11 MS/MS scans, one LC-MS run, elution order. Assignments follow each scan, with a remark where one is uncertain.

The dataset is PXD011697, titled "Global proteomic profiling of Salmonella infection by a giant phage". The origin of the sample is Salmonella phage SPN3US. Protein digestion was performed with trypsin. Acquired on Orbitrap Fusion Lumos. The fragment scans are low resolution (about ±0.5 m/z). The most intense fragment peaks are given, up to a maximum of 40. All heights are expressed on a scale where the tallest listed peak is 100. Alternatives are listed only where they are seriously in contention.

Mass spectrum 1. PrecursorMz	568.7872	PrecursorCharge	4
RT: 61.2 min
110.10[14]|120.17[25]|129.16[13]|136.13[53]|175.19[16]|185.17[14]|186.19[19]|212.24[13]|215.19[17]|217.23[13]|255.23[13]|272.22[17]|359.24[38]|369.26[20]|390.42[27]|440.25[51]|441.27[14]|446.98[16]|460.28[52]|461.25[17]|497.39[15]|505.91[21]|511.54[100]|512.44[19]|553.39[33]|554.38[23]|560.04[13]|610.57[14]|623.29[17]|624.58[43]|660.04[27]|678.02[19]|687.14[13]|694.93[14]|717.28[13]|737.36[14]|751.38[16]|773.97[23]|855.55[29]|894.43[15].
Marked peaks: 110.10: Imm-H, 136.13: Imm-Y, 175.19: y1, 272.22: y2, 359.24: y3, 369.26: y6++, 460.28: y4, 461.25: y4 isotope, 511.54: b8++, 623.29: y5, 694.93: b12-H2O++, 737.36: y6
Top hit: VRQ[+0.9840]EEHIELIASENYTSPR [70%] or something unlisted [30%]

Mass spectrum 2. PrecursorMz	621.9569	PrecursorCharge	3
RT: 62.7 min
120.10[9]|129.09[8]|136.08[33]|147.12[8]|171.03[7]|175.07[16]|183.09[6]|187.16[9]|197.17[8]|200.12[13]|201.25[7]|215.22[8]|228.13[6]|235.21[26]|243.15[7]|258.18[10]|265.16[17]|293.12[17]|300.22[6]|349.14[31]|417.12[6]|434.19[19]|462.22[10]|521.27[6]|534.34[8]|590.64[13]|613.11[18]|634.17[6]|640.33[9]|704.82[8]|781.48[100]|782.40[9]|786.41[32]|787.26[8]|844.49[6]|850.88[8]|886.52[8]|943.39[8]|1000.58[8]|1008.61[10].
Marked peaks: 136.08: Imm-Y, 175.07: y1, 183.09: y2++, 265.16: a2, 293.12: b2, 521.27: y3, 534.34: y8++, 590.64: y9++, 640.33: y10++, 704.82: y11++, 786.41: y12++, 850.88: y13++
Top hit: YEYEVITTNDDRW[+3.9949]R [85%] or something unlisted [15%]

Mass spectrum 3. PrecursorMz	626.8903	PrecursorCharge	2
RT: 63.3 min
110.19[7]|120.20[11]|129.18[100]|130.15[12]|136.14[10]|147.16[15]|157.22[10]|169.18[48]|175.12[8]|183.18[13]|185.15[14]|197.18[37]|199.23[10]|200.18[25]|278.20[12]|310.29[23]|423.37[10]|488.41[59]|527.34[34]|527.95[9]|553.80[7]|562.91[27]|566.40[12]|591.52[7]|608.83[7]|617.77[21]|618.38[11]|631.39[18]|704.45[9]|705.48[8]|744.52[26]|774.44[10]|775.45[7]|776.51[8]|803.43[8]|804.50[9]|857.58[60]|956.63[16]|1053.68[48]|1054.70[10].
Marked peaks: 129.18: y1-H2O, 147.16: y1, 183.18: b2-NH3, 200.18: b2, 278.20: y2, 488.41: y4, 527.34: y9++, 553.80: b10++, 591.52: y10++, 617.77: parent-H2O++, 631.39: y5, 744.52: y6, 857.58: y7, 956.63: y8, 1053.68: y9, 1054.70: y9 isotope
Top hit: AKPVLLE[+14.0157]PIMK [90%]

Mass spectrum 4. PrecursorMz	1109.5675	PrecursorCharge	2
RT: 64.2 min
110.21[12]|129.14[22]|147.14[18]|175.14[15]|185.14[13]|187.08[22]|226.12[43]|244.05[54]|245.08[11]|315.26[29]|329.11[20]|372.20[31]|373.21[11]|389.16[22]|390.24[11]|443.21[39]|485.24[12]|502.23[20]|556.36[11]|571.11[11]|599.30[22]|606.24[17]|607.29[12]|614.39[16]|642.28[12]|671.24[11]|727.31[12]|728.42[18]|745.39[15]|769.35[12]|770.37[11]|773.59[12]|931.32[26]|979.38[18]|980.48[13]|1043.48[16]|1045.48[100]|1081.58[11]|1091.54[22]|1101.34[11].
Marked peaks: 129.14: y1-H2O, 147.14: y1, 187.08: b2, 226.12: b3-H2O, 244.05: b3, 315.26: y3, 329.11: a4, 372.20: y4, 373.21: y4 isotope, 443.21: y5, 606.24: y6, 727.31: b7-H2O, 745.39: b7, 769.35: y7, 979.38: y9, 980.48: y9 isotope
Top hit: GEGLPQYIKDHPIYYAGPAK isolated at M+1 [90%]

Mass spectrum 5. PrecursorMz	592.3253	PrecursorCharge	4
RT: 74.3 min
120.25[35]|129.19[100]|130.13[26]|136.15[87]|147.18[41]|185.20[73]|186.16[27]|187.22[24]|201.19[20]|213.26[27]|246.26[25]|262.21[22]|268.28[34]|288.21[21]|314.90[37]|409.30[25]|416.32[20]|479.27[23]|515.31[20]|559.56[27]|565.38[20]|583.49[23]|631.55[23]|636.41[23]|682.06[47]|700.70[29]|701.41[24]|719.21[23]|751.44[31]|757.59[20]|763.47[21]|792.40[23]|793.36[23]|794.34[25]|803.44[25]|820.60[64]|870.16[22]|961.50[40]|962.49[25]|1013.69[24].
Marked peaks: 129.19: y1-H2O, 136.15: Imm-Y, 147.18: y1, 185.20: a2, 213.26: b2, 246.26: y2, 314.90: b5++, 409.30: y3, 631.55: y11++, 636.41: y5, 682.06: y12++, 751.44: y6, 763.47: y13++, 792.40: y14++, 820.60: y15++, 870.16: y16++, 961.50: y8, 962.49: y8 isotope, 1013.69: y18++
Top hit: LVKPW[+3.9949]VGGYTGKDPLDNIYVK [85%] or something unlisted [15%]

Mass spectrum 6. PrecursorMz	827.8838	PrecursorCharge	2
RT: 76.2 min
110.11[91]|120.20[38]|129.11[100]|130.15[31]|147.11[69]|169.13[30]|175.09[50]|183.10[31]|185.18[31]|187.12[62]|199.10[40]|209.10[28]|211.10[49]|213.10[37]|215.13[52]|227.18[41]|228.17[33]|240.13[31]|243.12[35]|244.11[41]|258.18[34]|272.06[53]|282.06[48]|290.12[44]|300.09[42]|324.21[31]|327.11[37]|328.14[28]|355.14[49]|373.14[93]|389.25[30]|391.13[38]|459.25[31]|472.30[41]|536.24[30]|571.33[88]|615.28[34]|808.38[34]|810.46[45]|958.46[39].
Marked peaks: 129.11: y1-H2O, 147.11: y1, 272.06: b2-H2O, 290.12: b2, 373.14: b3-H2O, 389.25: y3, 391.13: b3, 536.24: y4, 615.28: b5-H2O, 808.38: y6
Top hit: EC[+57.0215]TLETLEE[+14.0157]M[+15.9949]LEK [45%] or EC[+57.0215]TLETLE[+14.0157]EM[+15.9949]LEK [45%]
Positional isomers that this scan does not fully resolve.

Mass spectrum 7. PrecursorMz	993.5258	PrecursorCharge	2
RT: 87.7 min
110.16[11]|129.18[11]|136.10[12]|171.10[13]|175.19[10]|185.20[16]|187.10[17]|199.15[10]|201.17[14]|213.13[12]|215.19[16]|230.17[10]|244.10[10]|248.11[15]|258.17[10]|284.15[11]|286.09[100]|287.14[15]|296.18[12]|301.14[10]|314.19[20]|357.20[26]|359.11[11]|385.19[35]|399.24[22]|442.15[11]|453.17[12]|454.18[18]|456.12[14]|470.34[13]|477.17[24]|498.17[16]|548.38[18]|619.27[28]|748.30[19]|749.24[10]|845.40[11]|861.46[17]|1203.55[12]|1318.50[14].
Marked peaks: 187.10: b2, 230.17: y2-H2O, 248.11: y2, 258.17: a3, 286.09: b3, 357.20: a4, 359.11: y3-NH3, 385.19: b4, 470.34: a5, 477.17: y4, 498.17: b5, 548.38: y5, 619.27: y6, 748.30: y7, 749.24: y7 isotope, 861.46: y8, 1203.55: y11, 1318.50: y12
Top hit: ADVVLGLDN[+0.9840]NLLEAATQTK [55%] or ADVVLGLDNN[+0.9840]LLEAATQTK [40%]
Positional isomers that this scan does not fully resolve.

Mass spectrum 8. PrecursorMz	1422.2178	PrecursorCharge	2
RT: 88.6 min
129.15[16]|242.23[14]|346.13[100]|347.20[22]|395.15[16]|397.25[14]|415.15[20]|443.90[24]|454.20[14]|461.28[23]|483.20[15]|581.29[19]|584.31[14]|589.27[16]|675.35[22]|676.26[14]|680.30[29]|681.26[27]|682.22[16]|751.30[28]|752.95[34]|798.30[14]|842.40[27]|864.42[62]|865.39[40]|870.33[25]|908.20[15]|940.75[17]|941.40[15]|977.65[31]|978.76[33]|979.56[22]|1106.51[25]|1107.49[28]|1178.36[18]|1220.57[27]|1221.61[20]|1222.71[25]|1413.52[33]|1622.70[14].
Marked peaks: 346.13: y3, 461.28: y4, 581.29: b5, 675.35: y6, 680.30: b6, 751.30: b7, 864.42: b8, 865.39: b8 isotope, 977.65: b9, 1106.51: b10, 1220.57: b11, 1221.61: b11 isotope
Top hit: LGLHC[+57.0215]VALLENPIGTTAENYLTN[+0.9840]GNR isolated at M+2 [85%] or something unlisted [15%]

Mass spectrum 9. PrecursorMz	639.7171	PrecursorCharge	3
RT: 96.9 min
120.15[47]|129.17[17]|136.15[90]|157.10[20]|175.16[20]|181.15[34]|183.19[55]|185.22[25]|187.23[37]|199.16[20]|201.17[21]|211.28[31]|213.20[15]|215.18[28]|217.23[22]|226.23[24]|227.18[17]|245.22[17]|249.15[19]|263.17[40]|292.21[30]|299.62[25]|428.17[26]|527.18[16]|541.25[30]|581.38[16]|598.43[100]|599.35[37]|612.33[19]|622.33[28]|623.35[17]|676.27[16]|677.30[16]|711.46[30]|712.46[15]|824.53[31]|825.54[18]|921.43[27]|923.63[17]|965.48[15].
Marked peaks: 120.15: Imm-F, 136.15: Imm-Y, 157.10: y1-H2O, 175.16: y1, 292.21: b2, 581.38: y5-NH3, 598.43: y5, 599.35: y5 isotope, 711.46: y6, 712.46: y6 isotope, 824.53: y7, 825.54: y7 isotope, 923.63: y8
Top hit: YQSLIGK[+57.0215]FVILPLVNR [35%] or something unlisted [65%]

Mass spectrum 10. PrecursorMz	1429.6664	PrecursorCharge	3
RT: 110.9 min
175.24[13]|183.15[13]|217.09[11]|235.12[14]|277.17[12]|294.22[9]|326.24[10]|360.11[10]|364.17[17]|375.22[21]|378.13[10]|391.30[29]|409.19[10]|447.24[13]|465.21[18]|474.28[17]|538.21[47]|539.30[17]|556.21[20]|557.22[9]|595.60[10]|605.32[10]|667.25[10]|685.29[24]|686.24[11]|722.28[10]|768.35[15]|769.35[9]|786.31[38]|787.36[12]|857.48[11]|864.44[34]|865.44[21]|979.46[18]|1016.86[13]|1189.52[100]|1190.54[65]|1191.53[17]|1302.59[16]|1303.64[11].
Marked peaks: 175.24: y1, 375.22: y3, 409.19: b4, 538.21: b5-H2O, 539.30: b5-H2O isotope, 556.21: b5, 557.22: b5 isotope, 605.32: y5, 667.25: b6-H2O, 685.29: b6, 686.24: b6 isotope, 768.35: b7-H2O, 769.35: b7-H2O isotope, 786.31: b7, 787.36: b7 isotope, 864.44: y8, 865.44: y8 isotope, 979.46: y9, 1189.52: y11, 1190.54: y11 isotope, 1302.59: y12, 1303.64: y12 isotope
Top hit: EPIS[-18.0106]M[+15.9949]ETPIGDDEDSHLGDFIEDTTLELPLDSATTESLR [25%] or E[-18.0106]PISM[+15.9949]ETPIGDDEDSHLGDFIEDTTLELPLDSATTESLR [10%] or something unlisted [65%]
Positional isomers that this scan does not fully resolve.

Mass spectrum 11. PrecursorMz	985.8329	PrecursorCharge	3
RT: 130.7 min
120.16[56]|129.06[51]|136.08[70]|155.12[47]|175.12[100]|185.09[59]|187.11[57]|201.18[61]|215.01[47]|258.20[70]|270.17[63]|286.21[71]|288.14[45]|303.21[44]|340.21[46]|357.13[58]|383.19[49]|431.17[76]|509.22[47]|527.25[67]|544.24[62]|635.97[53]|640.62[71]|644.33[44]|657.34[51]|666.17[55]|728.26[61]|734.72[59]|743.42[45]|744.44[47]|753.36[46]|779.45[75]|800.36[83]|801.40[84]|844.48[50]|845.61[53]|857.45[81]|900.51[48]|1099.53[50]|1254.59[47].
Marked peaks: 175.12: y1, 303.21: y2, 644.33: y5, 743.42: b13++
Top hit: QIANLNDQISRMTGVGAGASPNDLLDQR isolated at M+1 [40%] or something unlisted [60%]